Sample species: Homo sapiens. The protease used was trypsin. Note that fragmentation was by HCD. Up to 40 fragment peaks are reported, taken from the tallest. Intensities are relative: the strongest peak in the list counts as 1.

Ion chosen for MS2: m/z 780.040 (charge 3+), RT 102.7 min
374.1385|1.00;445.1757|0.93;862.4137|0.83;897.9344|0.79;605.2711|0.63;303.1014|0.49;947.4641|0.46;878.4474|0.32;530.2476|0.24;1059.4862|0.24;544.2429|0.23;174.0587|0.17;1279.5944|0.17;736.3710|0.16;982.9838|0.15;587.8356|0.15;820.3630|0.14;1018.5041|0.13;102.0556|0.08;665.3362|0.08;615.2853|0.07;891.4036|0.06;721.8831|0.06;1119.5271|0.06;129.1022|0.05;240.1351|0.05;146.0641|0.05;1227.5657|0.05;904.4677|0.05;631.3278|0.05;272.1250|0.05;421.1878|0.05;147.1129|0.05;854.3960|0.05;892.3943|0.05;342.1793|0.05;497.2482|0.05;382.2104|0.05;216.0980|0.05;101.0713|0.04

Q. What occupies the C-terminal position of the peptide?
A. Residue: lysine (K).

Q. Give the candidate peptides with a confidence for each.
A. [Acetyl]-MEAAVAPGRDAPAPAASQPSGC[Carbamidomethyl]GK
Est. probability: 99%

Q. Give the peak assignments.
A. b3 374.1385, b4 445.1757, y18 2+ 862.4137, y19 2+ 897.9344, y6 605.2711, b2 303.1014, y20 2+ 947.4641, y11 2+ 530.2476, y11 1059.4862, b5 544.2429, b1 174.0587, y21 2+ 982.9838, y8 820.3630, y22 2+ 1018.5041, imm. E 102.0556, b6 615.2853, y9 891.4036, y1-H2O 129.1022, int. APA 240.1351, a1 146.0641, int. EAA 272.1250, y4 421.1878, y1 147.1129, int. PGRDA 497.2482, int. SQ 216.0980, imm. Q 101.0713

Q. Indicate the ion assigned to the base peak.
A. The peak at m/z 374.1385 is the ion b3, which here means the first 3 residues (MEA), charge 1+.

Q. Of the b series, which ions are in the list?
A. b1, b2, b3, b4, b5 and b6.

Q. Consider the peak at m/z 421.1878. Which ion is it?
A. It is y4 at m/z 421.1878: the last 4 residues (GCGK), charge 1+.